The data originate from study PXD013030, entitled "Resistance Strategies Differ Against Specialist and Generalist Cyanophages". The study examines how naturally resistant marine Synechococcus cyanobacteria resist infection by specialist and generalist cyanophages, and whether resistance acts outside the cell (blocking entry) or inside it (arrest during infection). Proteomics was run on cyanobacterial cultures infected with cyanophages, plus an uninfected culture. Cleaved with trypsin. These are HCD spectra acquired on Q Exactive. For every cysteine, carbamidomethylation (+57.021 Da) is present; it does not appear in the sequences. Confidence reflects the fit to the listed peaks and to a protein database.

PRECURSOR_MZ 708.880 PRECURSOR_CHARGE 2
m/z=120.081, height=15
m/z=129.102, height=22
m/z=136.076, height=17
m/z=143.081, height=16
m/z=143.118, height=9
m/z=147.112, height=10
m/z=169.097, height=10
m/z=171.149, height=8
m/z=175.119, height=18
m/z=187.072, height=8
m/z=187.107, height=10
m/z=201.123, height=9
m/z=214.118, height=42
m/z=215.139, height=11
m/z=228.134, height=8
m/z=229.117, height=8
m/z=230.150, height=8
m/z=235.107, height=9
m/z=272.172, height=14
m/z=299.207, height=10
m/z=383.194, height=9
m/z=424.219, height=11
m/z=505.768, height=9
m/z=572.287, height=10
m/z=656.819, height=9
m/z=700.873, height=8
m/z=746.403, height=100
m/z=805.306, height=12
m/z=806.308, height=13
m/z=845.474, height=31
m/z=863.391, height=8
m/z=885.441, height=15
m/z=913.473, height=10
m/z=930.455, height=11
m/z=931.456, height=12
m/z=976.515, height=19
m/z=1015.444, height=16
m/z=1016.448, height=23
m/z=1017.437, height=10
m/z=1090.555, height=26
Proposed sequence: AAALNMVPTTTGAAK - 99%
Formula: C60H105N17O20S | Monoisotopic mass: 1415.7442 Da | Explained intensity: 49% | Bonds covered: 7 of 14 | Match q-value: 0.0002 | Measured neutral mass: 1415.745 Da | Residues the ladder does not order: P8-A14
What each peak is: 129.102 (y1-H2O), 143.081 (b2), 147.112 (y1), 201.123 (y2-NH3), 214.118 (b3), 228.134 (LN internal), 424.219 (b5-NH3), 572.287 (b6), 746.403 (y8), 845.474 (y9), 976.515 (y10), 1090.555 (y11)